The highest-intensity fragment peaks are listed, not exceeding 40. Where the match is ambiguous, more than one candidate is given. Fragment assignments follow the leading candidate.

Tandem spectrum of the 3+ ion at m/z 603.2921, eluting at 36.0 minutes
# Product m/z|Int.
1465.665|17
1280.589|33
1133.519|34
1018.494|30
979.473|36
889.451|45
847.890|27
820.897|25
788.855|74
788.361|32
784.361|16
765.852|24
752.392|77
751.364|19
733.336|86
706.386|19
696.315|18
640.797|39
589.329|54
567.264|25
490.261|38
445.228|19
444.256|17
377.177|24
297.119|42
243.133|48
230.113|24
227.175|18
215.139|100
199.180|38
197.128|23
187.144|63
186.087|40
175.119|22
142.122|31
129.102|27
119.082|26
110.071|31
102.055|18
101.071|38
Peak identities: 101.071 is imm Q, 102.055 is imm E, 110.071 is imm H, 175.119 is y1, 186.087 is int. QG, 187.144 is a2, 197.128 is b2-H2O, 215.139 is b2, 230.113 is int. TQ, 377.177 is y3, 445.228 is y7^2, 490.261 is y4, 567.264 is y9^2, 589.329 is y5, 640.797 is y10^2, 696.315 is y11-NH3^2, 733.336 is y12^2, 752.392 is y6, 788.361 is y13-H2O^2, 788.855 is y13-NH3^2, 847.890 is y14^2, 889.451 is y7, 1018.494 is y8, 1133.519 is y9, 1280.589 is y10, 1465.665 is y12
Possible sequences:
#1 ITQGQFDEHYVLS(+27.99)SR: low, 45%
#2 ITQGQFDEHYVLSS(+27.99)R: low, 45%
Source protein: Creatine kinase S-type, mitochondrial (CKMT2, P17540)
Residues: 150-164
Protein's organism: Homo sapiens
Observed mass: 1806.854 Da

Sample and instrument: Species sampled: Homo sapiens. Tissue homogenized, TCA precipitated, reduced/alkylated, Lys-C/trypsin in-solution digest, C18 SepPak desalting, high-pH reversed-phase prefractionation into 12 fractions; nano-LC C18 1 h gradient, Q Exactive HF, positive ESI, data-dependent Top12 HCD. The sample: material: right atrium biopsy; clinical group: mitral valve regurgitation; fraction: 12. Digested with trypsin. Fragmentation | HCD.